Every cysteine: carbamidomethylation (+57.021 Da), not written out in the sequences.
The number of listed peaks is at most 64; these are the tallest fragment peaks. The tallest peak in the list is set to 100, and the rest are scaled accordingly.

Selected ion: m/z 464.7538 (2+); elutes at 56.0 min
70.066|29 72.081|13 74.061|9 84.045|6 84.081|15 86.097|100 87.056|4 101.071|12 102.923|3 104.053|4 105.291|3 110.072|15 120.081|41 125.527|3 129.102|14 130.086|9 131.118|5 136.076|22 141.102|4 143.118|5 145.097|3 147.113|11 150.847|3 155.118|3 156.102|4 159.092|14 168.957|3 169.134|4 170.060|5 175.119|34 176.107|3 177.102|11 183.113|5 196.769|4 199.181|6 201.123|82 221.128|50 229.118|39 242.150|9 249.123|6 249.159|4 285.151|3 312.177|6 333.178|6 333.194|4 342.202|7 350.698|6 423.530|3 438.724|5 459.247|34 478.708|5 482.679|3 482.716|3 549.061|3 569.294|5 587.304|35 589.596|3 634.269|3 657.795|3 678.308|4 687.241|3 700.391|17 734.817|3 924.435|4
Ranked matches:
1) DLLQFHR (secure, 99%)
Formula: C42H65N13O11 | Calculated mass: 927.4926 Da | Mass error: +0.4 ppm | Share of listed intensity explained: 57% | Bond coverage: 5 of 6 | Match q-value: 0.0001 | From protein: mannose-1-phosphate guanylyltransferase (gmppb, A0A8C4GGE3) | Protein positions: 121-127 | Stretches of unproven order: D1-L2
Fragment ions: 175.119 [y1 +R], 312.177 [y2 +H], 459.247 [y3 +F], 587.304 [y4 +Q], 700.391 [y5 +L], 350.698 [y5(2+)], 229.118 [b2 +DL], 342.202 [b3 +L], 569.294 [y4-H2O], 201.123 [a2], 242.150 [internal-LQ], 84.045 [immonium Q-NH3], 86.097 [immonium L/I], 101.071 [immonium Q], 110.072 [immonium H], 120.081 [immonium F]

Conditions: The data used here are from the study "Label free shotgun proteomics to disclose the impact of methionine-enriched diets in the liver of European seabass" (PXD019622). Taxonomy: Dicentrarchus labrax. Recorded for this sample: material: liver; time: 85 days of feeding. The peptides come from proteins digested with trypsin. Data acquired on Q Exactive.